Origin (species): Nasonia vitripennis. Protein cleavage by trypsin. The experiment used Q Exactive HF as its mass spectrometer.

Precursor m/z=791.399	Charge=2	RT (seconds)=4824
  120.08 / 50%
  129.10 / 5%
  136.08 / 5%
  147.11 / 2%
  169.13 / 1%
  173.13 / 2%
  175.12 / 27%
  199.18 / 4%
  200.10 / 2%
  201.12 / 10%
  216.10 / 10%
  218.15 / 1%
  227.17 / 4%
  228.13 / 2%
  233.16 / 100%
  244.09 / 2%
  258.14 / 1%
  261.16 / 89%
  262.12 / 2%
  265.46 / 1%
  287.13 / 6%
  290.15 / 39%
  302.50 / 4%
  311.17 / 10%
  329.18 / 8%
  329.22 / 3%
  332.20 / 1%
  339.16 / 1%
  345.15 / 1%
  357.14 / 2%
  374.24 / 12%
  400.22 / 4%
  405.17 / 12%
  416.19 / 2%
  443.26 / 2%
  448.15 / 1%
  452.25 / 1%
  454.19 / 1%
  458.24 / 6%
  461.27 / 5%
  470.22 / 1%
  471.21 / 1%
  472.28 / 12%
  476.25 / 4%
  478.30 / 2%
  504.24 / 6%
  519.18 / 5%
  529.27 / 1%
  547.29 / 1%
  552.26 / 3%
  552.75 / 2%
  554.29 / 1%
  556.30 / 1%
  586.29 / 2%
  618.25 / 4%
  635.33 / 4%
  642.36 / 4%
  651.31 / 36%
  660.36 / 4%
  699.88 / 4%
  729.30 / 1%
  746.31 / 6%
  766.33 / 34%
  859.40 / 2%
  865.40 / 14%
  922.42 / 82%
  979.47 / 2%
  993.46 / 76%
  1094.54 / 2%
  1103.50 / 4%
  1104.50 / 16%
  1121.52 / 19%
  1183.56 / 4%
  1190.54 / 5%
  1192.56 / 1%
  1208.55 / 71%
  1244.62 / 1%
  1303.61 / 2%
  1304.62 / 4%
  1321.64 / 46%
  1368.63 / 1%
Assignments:
ion	m/z
y1	175.12
y2	290.15
y3	405.17
y4	504.24
y5	651.31
y6	766.33
y7	865.40
y8	922.42
y9	993.46
y10	1121.52
y11	1208.55
y12	1321.64
b2	261.16
b3	374.24
b4	461.27
b6	660.36
y10-H2O	1103.50
y10-NH3	1104.50
y10-H2O++	552.26
y10-NH3++	552.75
y11-H2O	1190.54
y12-H2O	1303.61
y12-NH3	1304.62
b4-H2O	443.26
b6-H2O	642.36
a2	233.16
internal-LS-CO	173.13
internal-IL-CO	199.18
internal-QA	200.10
internal-LS	201.12
internal-SQ	216.10
internal-IL	227.17
internal-AGV	228.13
internal-SQA	287.13
internal-LSQ-H2O	311.17
internal-LSQ	329.18
internal-LSQA	400.22
Imm-F	120.08
Possible peptides:
1. FILSQAGVDFVDDR: near certain
Modified residues: none
Molecular formula: C71H108N18O23
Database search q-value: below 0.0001
Observed mass: 1580.783 Da
Order not shown by the fragments: F1-I2